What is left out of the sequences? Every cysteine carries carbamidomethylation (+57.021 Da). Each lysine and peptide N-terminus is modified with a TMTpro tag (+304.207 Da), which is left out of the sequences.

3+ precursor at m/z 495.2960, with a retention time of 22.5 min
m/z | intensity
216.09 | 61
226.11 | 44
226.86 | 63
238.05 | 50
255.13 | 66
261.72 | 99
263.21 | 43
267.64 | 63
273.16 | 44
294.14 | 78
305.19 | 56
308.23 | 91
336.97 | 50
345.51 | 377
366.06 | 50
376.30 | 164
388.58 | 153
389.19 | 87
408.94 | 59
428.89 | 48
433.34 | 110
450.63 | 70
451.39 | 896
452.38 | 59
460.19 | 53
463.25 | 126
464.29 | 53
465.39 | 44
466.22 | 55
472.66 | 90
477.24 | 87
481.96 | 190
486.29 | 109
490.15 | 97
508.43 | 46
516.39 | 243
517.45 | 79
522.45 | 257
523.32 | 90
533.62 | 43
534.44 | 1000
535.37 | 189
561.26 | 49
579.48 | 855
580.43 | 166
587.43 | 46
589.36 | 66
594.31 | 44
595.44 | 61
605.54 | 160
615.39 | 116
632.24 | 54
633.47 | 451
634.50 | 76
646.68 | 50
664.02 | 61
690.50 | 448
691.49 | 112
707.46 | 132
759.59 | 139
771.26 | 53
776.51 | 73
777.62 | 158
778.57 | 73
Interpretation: AGTVGSQGAK
Match confidence: very high
PTMs: only the fixed ones
Chemical formula: C51[13C]14H112N14[15N]4O20
Calculated monoisotopic mass: 1482.8651 Da
Error: +0.7 ppm
Order not shown by the fragments: none
Peak annotations: 261.72 y2^2+ | 376.30 b1 | 433.34 b2 | 451.39 y1 | 452.38 y1 isotope | 481.96 b8^2+ | 516.39 b3-H2O | 517.45 b3-H2O isotope | 522.45 y2 | 523.32 y2 isotope | 534.44 b3 | 535.37 b3 isotope | 579.48 y3 | 580.43 y3 isotope | 615.39 b4-H2O | 633.47 b4 | 634.50 b4 isotope | 690.50 b5 | 691.49 b5 isotope | 707.46 y4

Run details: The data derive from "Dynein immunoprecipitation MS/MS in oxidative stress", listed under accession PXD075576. Species of origin: Homo sapiens. Proteins were digested with trypsin. The instrument was Orbitrap Eclipse, and the fragmentation method was HCD. Expect fragment mass errors of up to 0.5 m/z.